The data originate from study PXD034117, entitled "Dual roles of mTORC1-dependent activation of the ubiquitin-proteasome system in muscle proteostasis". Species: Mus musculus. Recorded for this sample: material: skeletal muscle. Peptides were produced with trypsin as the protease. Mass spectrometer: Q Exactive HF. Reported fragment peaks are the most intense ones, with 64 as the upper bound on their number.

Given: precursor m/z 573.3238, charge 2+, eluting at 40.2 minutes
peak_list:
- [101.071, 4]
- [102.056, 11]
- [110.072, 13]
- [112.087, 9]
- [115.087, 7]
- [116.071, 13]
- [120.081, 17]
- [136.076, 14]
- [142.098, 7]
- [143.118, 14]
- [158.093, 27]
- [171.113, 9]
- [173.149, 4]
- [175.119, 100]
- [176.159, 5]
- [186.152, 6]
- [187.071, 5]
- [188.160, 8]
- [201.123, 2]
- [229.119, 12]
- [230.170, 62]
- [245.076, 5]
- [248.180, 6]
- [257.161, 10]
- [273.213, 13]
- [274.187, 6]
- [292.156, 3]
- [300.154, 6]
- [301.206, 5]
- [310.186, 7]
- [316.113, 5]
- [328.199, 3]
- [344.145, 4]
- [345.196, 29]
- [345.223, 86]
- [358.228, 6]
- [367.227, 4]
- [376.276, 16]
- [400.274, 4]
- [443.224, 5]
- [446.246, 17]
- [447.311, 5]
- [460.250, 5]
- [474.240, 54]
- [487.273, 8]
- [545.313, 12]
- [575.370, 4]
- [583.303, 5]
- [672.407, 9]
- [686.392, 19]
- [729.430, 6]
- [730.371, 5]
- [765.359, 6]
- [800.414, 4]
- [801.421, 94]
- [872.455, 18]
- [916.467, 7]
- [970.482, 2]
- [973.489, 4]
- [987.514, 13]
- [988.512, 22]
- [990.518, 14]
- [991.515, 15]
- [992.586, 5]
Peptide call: [+229.1629]-DEVIDAVR (99%)
PTMs: a TMT 6/10/11-plex tag on the N-terminus
Formula: C46[13C]4H85N12[15N]O17
Calculated monoisotopic mass: 1144.6291 Da
Source protein: Collagen alpha-1(XIV) chain (Col14a1, Q80X19)
Protein positions: 220-227
Measured neutral mass: 1144.633 Da
Annotation: y1 +R at 175.119 | y2 +V at 274.187 | y3 +A at 345.223 | y4 +D at 460.250 | y6 +VI at 672.407 | b1 +[+229.1629]-D at 345.196 | b2 +E at 474.240 | b4 +VI at 686.392 | b5 +D at 801.421 | b6 +A at 872.455 | y1-NH3 at 158.093 | y2-NH3 at 257.161 | y3-NH3 at 328.199 | y4-NH3 at 443.224 | a2 at 446.246 | a3 at 545.313 | int(AV-CO) at 143.118 | int(AV) at 171.113 | int(DA) at 187.071 | int(EV-CO) at 201.123 | int(EV) at 229.119 | int(IDA) at 300.154 | imm. E at 102.056 | imm. R-NH3 at 112.087 | whole tag at 230.170